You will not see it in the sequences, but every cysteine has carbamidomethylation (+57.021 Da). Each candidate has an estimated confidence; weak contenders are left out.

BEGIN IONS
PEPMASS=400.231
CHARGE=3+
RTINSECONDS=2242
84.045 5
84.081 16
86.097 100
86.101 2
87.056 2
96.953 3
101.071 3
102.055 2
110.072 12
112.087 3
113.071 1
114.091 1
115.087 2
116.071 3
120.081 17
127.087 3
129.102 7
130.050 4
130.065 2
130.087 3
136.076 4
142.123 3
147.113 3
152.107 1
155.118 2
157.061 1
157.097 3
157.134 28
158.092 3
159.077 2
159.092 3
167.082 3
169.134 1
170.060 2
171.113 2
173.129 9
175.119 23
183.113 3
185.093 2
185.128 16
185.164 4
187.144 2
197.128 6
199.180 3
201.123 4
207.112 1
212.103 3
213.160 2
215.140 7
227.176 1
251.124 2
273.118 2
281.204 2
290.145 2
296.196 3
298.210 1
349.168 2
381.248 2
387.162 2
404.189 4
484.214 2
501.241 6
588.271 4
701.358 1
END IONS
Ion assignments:
| m/z | ion |
|---|---|
| 175.119 | y1 +R |
| 290.145 | y2 +D |
| 404.189 | y3 +N |
| 501.241 | y4 +P |
| 251.124 | y4^2 |
| 588.271 | y5 +S |
| 701.358 | y6 +L |
| 185.128 | b2 +AI |
| 298.210 | b3 +L |
| 158.092 | y1-17 |
| 273.118 | y2-17 |
| 387.162 | y3-17 |
| 484.214 | y4-17 |
| 381.248 | b4-18 |
| 157.134 | a2 |
| 157.097 | internal SP-28 |
| 167.082 | internal SP-18 |
| 173.129 | internal TV-28 |
| 183.113 | internal TV-18 |
| 185.093 | internal SP |
| 185.164 | internal VL-28 |
| 187.144 | internal LT-28 |
| 197.128 | internal LT-18 |
| 199.180 | internal IL-28 |
| 201.123 | internal TV |
| 212.103 | internal PN |
| 213.160 | internal VL |
| 215.140 | internal LT |
| 227.176 | internal IL |
| 86.097 | immonium L/I |
| 87.056 | immonium N |
| 112.087 | immonium R-17 |
Hits:
1) AILTVLSPNDR (99%)
Calculated monoisotopic mass: 1197.6717 Da
Matched intensity: 69%
Order not fixed by the main ion series: A1-I2, T4-V5

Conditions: Enzymatic digestion was performed using trypsin. Fragmentation was carried out by HCD.